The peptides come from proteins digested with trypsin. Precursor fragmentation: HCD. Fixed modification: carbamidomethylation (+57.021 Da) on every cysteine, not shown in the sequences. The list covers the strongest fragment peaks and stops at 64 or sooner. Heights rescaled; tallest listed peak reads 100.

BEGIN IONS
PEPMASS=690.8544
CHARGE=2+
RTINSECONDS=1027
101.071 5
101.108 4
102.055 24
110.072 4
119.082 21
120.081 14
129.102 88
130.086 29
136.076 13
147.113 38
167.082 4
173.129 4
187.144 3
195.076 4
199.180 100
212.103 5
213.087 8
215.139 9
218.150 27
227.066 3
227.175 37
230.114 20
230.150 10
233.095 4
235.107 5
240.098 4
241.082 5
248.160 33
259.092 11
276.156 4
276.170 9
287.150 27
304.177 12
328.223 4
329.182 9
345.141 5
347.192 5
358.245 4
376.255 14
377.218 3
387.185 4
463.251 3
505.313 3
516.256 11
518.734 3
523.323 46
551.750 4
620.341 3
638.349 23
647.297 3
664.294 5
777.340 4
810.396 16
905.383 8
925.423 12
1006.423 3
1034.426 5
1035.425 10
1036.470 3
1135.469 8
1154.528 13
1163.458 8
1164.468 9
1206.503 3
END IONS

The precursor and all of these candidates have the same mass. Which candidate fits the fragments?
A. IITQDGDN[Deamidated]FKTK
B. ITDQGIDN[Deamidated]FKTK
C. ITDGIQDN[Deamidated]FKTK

A fits best. Matched fragment ions of the b and y series: 10 for A, 6 for B and 7 for C.

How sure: 99%
Peak labels: 101.071 imm(Q), 101.108 imm(K), 120.081 imm(F), 129.102 y1-H2O, 130.086 y1-NH3, 147.113 y1, 187.144 int(IT-CO), 199.180 a2, 212.103 int(TQ-H2O), 215.139 int(IT), 227.175 b2, 230.114 int(TQ), 230.150 y2-H2O, 248.160 y2, 276.170 int(FK), 328.223 b3, 345.141 int(TQD), 358.245 y3-H2O, 376.255 y3, 377.218 int(FKT), 505.313 y4-H2O, 518.734 y9-NH3++, 523.323 y4, 620.341 y5-H2O, 638.349 y5, 810.396 y7, 925.423 y8, 1154.528 y10